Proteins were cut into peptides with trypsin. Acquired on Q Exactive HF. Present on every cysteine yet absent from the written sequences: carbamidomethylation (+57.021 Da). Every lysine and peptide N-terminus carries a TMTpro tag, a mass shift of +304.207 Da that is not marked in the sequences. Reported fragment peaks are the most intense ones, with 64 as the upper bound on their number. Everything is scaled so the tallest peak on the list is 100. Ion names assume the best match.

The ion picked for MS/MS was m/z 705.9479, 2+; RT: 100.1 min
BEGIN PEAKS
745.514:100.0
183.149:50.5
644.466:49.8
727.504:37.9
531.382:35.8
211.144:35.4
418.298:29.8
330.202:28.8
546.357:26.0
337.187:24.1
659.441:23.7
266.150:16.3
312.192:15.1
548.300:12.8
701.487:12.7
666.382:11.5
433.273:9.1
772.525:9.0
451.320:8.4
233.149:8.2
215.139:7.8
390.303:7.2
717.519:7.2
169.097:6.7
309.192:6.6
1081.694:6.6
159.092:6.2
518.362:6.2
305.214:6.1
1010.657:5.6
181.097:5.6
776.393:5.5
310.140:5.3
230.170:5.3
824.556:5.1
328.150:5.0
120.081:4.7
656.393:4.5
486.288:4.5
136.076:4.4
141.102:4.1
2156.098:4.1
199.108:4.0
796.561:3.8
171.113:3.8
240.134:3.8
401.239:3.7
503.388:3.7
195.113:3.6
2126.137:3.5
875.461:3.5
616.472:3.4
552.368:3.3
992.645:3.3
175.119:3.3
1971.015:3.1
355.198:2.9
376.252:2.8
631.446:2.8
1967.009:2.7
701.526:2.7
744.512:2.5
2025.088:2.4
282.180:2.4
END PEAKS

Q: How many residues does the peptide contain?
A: The peptide is 11 residues long.

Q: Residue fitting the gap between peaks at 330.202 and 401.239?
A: The observed gap, 71.037, agrees with the residue mass of alanine (A), 71.037.

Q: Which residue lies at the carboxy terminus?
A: That is threonine (T).

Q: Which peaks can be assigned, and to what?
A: {"b4": 745.51, "internal PL-CO": 183.15, "b3": 644.47, "b4-H2O": 727.50, "b2": 531.38, "internal PL": 211.14, "b1": 418.30, "y3": 330.20, "internal PPAA": 337.19, "internal PPA": 266.15, "y3-H2O": 312.19, "y7": 666.38, "y2": 233.15, "y2-H2O": 215.14, "a1": 390.30, "a4": 717.52, "internal PA": 169.10, "b8": 1081.69, "tag ion": 305.21, "b7": 1010.66, "internal TP-H2O": 181.10, "b5-H2O": 824.56, "internal PA-CO": 141.10, "internal TP": 199.11, "internal TP-CO": 171.11, "internal PAA": 240.13, "y4": 401.24, "a2": 503.39, "internal PP": 195.11, "a3": 616.47, "b7-H2O": 992.65, "internal APL": 282.18}

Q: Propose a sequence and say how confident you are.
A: LILTPPAAPLT (very high, 99%)

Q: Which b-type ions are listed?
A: b1, b2, b3, b4, b7 and b8.

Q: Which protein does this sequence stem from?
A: Hormone-sensitive lipase (Lipe, P15304), residues 1058 to 1068.